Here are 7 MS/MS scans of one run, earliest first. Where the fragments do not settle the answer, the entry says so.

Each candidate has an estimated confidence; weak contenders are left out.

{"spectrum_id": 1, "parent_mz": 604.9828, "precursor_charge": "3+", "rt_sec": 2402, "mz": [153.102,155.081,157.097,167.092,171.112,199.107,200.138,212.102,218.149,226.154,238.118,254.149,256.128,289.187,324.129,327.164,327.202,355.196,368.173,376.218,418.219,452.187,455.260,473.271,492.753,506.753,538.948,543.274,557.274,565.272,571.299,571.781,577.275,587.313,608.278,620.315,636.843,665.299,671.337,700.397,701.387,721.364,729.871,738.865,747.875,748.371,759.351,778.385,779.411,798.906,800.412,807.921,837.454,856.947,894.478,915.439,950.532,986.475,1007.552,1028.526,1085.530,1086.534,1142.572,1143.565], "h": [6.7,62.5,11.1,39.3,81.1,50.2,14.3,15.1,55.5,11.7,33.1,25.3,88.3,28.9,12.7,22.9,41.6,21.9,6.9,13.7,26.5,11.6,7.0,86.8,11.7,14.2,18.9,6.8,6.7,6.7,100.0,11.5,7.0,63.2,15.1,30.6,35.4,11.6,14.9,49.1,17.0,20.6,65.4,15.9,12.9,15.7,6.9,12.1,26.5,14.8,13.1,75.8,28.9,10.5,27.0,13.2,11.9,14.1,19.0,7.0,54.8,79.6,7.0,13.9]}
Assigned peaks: {"a2": 171.112, "b2": 199.107, "y2-H2O": 200.138, "y2": 218.149, "b3-H2O": 238.118, "internal PGV": 254.149, "b3": 256.128, "y3": 289.187, "internal GEH": 324.129, "a4": 327.202, "b4": 355.196, "internal GEHQ": 452.187, "y15(3+)": 538.948, "y16(3+)": 571.299, "internal PGVGEH": 577.275, "y11(2+)": 636.843, "y13-NH3(2+)": 721.364, "y13(2+)": 729.871, "y14(2+)": 779.411, "y15-H2O(2+)": 798.906, "y15(2+)": 807.921, "y8": 894.478, "y9": 1007.552}
Possible sequences:
1. TPGVGEHQLHINP[+15.9949]QAAK (25%)
2. TPGVGEHQIHINP[+15.9949]QAAK (25%)
3. TPGVGEHQLH[+15.9949]INPQAAK (20%)

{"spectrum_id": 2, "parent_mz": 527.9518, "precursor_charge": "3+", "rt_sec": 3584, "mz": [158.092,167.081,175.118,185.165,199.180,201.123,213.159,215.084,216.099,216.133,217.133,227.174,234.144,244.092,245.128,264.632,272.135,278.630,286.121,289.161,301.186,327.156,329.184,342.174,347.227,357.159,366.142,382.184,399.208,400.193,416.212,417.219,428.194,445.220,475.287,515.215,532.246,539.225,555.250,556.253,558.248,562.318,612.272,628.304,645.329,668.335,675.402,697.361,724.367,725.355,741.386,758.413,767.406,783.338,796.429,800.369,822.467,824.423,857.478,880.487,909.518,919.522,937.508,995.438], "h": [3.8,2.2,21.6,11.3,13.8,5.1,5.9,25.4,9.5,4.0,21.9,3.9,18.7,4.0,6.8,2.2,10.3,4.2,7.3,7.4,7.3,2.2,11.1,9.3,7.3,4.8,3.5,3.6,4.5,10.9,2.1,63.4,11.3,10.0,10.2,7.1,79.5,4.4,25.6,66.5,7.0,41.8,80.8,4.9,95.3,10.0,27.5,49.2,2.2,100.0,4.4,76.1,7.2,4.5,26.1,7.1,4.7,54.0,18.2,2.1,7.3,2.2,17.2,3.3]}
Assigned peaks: {"y1-NH3": 158.092, "y1": 175.118, "internal IV-CO": 185.165, "internal LI-CO": 199.180, "internal IV": 213.159, "internal DQ-CO": 216.099, "internal LI": 227.174, "internal DQ": 244.092, "y2-NH3": 272.135, "y2": 289.161, "y3-H2O": 399.208, "y3-NH3": 400.193, "y3": 417.219, "y4-NH3": 515.215, "y4": 532.246, "b4": 555.250, "b5": 612.272, "y5-NH3": 628.304, "y5": 645.329, "a6": 697.361, "b6": 725.355, "y6-NH3": 741.386, "y6": 758.413, "a7": 796.429, "b7": 824.423, "y7": 857.478, "a8": 909.518, "b8": 937.508}
Possible sequences:
1. RPE[+57.0215]DGIVLIDQNR (50%)
2. RPED[+57.0215]GIVLIDQNR (25%)
Too few site-determining ions to place the modification firmly.

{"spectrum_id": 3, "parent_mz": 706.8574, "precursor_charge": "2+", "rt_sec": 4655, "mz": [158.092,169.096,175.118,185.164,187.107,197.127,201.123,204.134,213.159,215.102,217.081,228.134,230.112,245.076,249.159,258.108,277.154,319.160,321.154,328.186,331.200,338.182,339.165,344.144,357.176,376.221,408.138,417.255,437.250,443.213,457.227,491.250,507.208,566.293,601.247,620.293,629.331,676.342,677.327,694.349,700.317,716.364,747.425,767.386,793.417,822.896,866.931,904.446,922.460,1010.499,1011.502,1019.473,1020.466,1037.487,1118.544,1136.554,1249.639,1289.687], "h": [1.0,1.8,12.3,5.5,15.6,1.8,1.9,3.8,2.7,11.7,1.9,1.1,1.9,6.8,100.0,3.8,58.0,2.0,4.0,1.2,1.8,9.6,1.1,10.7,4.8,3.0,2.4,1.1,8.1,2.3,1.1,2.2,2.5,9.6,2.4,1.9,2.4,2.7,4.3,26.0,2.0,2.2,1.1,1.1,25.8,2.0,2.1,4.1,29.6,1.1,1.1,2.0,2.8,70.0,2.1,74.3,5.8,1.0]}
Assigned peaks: none made
Possible sequences: unassigned

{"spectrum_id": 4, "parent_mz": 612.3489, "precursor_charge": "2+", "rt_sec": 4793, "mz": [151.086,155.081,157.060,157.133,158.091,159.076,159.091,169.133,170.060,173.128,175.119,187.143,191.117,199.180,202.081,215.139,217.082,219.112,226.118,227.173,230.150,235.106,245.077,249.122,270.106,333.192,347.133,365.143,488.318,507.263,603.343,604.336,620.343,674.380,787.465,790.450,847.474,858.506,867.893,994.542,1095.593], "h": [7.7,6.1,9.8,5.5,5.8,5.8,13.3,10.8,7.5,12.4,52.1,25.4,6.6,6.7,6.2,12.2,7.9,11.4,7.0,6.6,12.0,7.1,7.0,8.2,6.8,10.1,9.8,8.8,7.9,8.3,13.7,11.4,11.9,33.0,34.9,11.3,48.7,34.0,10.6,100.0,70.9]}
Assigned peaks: none made
Possible sequences: not identified

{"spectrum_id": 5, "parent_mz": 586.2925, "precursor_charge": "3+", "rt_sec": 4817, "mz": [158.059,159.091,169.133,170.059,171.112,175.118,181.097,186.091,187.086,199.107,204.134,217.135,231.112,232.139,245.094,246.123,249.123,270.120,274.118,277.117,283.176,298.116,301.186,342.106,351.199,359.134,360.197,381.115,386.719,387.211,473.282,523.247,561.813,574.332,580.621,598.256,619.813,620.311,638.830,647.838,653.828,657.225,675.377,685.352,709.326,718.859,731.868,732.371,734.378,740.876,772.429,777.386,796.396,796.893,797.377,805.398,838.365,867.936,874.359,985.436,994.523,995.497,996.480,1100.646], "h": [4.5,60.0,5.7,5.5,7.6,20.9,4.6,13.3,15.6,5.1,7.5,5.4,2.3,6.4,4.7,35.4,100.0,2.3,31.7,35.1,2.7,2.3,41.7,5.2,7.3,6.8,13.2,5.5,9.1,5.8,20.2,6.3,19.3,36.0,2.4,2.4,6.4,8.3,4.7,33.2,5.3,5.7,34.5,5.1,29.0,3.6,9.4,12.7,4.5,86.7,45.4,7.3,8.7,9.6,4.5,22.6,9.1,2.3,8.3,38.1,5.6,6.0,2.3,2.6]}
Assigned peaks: {"Imm-W": 159.091, "internal PT-CO": 171.112, "y1": 175.118, "internal PT-H2O": 181.097, "internal PT": 199.107, "y2": 232.139, "a2": 249.123, "b2": 277.117, "y3": 360.197, "internal WGD[+21.9819]": 381.115, "y7(2+)": 386.719, "y4": 473.282, "y5": 574.332, "y12-H2O(2+)": 638.830, "y12(2+)": 647.838, "b5": 657.225, "y6": 675.377, "y13-H2O(2+)": 731.868, "y13-H2O(2+) isotope": 732.371, "y13(2+)": 740.876, "y7": 772.429, "y14-H2O(2+)": 796.396, "y14-H2O(2+) isotope": 796.893, "y14(2+)": 805.398, "b8": 985.436, "y10": 1100.646}
Possible sequences:
1. FEWGDLSKPTTLQGR and a sodium ion in place of a proton (+21.982 Da), position not fixed by the fragments (90%)

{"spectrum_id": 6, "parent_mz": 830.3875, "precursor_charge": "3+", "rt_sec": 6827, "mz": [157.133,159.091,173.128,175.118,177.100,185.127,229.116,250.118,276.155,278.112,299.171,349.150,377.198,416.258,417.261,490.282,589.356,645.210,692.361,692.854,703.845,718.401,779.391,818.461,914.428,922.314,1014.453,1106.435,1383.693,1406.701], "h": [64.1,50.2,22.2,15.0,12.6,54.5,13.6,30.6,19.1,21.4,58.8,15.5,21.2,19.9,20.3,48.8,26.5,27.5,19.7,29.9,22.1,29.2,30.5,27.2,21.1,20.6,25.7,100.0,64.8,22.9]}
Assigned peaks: {"a2": 157.133, "Imm-W": 159.091, "b2": 185.127, "internal VE": 229.116, "internal NY-CO": 250.118, "y2": 276.155, "internal NY": 278.112, "b3": 299.171, "internal ANY": 349.150, "y3": 377.198, "y4": 490.282, "y5": 589.356, "y12(2+)": 692.361, "y6": 718.401, "y16(2+)": 914.428, "y18(2+)": 1014.453, "b10": 1106.435, "y12": 1383.693}
Possible sequences:
1. LANYAEYSGDPPDWAVEVLTEK and a sodium ion in place of a proton (+21.982 Da), position not fixed by the fragments (40%)

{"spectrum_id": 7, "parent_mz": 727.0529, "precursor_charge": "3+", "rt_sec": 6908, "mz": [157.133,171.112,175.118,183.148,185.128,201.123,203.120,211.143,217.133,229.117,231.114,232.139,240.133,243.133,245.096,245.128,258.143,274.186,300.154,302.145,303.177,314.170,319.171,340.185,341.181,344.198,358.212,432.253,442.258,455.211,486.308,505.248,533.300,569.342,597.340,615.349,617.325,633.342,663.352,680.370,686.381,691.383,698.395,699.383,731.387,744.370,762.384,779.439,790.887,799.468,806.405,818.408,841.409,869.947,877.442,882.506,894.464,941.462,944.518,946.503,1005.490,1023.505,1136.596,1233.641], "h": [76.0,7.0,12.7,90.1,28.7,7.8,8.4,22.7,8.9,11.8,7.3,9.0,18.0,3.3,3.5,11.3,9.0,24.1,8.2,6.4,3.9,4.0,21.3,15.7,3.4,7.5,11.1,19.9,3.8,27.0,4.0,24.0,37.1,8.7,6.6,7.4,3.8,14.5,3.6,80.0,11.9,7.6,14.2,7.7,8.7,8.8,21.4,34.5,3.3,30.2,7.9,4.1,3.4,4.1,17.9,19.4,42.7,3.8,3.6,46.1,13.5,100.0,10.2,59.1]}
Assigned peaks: {"a2": 157.133, "y1": 175.118, "internal PI-CO": 183.148, "b2": 185.128, "internal IS": 201.123, "internal PI": 211.143, "internal PF-CO": 217.133, "y2": 232.139, "internal ID[+14.0157]": 243.133, "internal M[+15.9949]P": 245.096, "internal PF": 245.128, "internal D[+14.0157]K": 258.143, "y3-NH3": 302.145, "b3": 314.170, "y3": 319.171, "internal PIE": 340.185, "internal PFL": 358.212, "y4": 432.253, "internal PIED": 455.211, "internal KPFL": 486.308, "internal PFLM[+15.9949]": 505.248, "y5": 533.300, "y11(2+)": 617.325, "y6": 680.370, "b6": 686.381, "y7": 779.439, "b7": 799.468, "y8-NH3": 877.442, "b8-CH4SO": 882.506, "y8": 894.464, "b8": 946.503, "y9-H2O": 1005.490, "y9": 1023.505, "y10": 1136.596, "y11": 1233.641}
Possible sequences:
1. AID[+14.0157]KPFLM[+15.9949]PIEDVFTISGR (65%)
2. AIDK[+14.0157]PFLM[+15.9949]PIEDVFTISGR (20%)
Too few site-determining ions to place the modification firmly.

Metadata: organism=Nitrospira marina Nb-295. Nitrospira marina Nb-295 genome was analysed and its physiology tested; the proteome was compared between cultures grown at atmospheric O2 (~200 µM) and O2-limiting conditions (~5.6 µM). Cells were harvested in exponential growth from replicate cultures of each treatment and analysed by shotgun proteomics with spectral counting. Proteins were cut into peptides with trypsin. Instrument = Q Exactive.